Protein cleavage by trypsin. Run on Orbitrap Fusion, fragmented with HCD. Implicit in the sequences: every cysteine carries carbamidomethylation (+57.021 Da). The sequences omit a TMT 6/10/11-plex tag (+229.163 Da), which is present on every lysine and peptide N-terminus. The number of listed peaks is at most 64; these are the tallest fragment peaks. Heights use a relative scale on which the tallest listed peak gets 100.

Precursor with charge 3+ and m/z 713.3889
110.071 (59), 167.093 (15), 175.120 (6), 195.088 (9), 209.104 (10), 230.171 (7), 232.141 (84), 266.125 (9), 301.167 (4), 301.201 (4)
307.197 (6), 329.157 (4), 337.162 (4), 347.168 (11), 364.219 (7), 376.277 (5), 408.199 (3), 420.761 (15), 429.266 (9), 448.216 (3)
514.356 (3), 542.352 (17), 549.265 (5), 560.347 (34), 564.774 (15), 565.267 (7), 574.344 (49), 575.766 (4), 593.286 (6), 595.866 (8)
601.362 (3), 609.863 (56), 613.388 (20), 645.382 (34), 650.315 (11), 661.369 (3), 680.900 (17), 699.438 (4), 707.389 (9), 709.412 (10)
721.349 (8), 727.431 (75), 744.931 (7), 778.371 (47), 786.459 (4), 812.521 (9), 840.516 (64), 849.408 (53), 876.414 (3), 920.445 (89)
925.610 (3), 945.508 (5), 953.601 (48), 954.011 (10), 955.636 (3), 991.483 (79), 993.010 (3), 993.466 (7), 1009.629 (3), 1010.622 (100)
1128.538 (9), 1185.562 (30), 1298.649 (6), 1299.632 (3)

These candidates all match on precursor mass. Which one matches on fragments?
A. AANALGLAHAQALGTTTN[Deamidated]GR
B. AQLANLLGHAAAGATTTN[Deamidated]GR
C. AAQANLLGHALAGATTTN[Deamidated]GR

The answer is AQLANLLGHAAAGATTTN[Deamidated]GR, option B. Ion types: b and y; matched: 12 for A, 30 for B and 15 for C.

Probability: 0.99
Fragment annotation:
- 1010.622: b8
- 920.445: y10
- 232.141: y2
- 991.483: y11
- 727.431: b5
- 840.516: b6
- 110.071: Imm-H
- 609.863: b10++
- 849.408: y9
- 574.344: b9++
- 953.601: b7
- 778.371: y8
- 645.382: b11++
- 1185.562: y13
- 613.388: b4
- 680.900: b12++
- 542.352: b3
- 564.774: y12++
- 167.093: int GH-CO
- 650.315: y6
- 347.168: y3
- 954.011: b18++
- 709.412: b13++
- 209.104: int HA
- 1128.538: y12
- 812.521: a6
- 429.266: b2
- 195.088: int GH
- 266.125: int GHA
- 707.389: precursor-H2O+++
- 721.349: y7
- 230.171: tag ion
- 744.931: b14++
- 1298.649: y14
- 593.286: y13++
- 175.120: y1
- 549.265: y5
- 945.508: b18-NH3++
- 329.157: y3-H2O
- 699.438: a5
- 337.162: int GHAA
- 514.356: a3
- 448.216: y4
- 925.610: a7